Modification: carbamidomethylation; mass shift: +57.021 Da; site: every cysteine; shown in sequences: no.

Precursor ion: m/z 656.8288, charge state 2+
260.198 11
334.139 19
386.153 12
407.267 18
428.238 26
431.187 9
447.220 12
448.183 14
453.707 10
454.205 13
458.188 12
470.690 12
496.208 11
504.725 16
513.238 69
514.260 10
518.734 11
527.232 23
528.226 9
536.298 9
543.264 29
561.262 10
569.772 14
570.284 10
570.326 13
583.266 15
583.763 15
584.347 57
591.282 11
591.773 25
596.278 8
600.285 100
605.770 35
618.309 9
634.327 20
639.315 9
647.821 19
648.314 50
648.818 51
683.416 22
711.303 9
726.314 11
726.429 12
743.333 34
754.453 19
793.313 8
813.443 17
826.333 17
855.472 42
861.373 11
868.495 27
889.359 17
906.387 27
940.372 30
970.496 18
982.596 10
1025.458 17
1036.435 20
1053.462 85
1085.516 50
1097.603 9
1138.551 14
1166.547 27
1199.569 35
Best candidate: LNDDERYFIK
Estimated confidence: very high, 99%
Modifications: none
Calculated monoisotopic mass: 1311.6459 Da
Intensity explained: 56%
Observed mass: 1311.643 Da
Peak labels:
y9²⁺: 600.285
b8: 1053.462
prec-NH3²⁺ 13C: 648.818
y8: 1085.516
prec-NH3²⁺: 648.314
y6: 855.472
y9: 1199.569
b6: 743.333
y8²⁺: 543.264
b9: 1166.547
b7: 906.387
y6²⁺: 428.238
y9-NH3²⁺: 591.773
b8²⁺: 527.232
b8-NH3: 1036.435
prec-H2O²⁺: 647.821
y3: 407.267
y7: 970.496
b7-NH3: 889.359
a9: 1138.551
y4: 570.326
y5: 726.429
b4: 458.188
y9-H2O²⁺: 591.282
y2: 260.198
b6-NH3: 726.314
b7²⁺: 453.707
int ERYF: 596.278

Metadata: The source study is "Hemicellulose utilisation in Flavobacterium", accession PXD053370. Species: Flavobacterium sp. F52. Experimental condition: strain: DSM2064 (UW101); material: whole cells; medium: minimal A medium with xyloglucan. Proteins were digested with trypsin. Spectra were acquired on Orbitrap Fusion.